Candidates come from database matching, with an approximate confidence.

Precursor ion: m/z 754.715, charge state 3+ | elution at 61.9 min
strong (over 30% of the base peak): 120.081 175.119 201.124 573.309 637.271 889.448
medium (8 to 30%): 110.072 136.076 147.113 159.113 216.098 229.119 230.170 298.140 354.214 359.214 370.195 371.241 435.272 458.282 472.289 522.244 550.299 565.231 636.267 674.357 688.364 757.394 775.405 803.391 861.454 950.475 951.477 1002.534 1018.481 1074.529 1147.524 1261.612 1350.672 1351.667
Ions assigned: 175.119 [y1 +R]; 371.241 [y3 +PV]; 472.289 [y4 +T]; 688.364 [y6 +SE]; 803.391 [y7 +D]; 1018.481 [y9 +TN]; 1147.524 [y10 +E]; 359.214 [b1 +(+229.16)-E]; 458.282 [b2 +V]; 573.309 [b3 +D]; 674.357 [b4 +T]; 775.405 [b5 +T]; 889.448 [b6 +N]; 1002.534 [b7 +I]; 354.214 [y3-NH3]; 757.394 [b5-H2O]; 861.454 [a6]; 216.098 [int TN]; 230.170 [tag ion]
Rank 1: (+229.16)-EVDTTNIIETNDSETPVR
Estimated probability: 0.99
Alternatives: nothing close
Modifications: a TMT 6/10/11-plex tag on the N-terminus
Bonds covered: 14 of 17

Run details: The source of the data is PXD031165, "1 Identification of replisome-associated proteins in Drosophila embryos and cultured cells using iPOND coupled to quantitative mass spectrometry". The sample analysed here came from Drosophila melanogaster. Experimental condition: extract: iPOND streptavidin pull-down of EdU-labelled nascent chromatin; multiplexed conditions: EdU pulse and thymidine chase replicates. Digestion protease: trypsin. The data were collected using HCD fragmentation.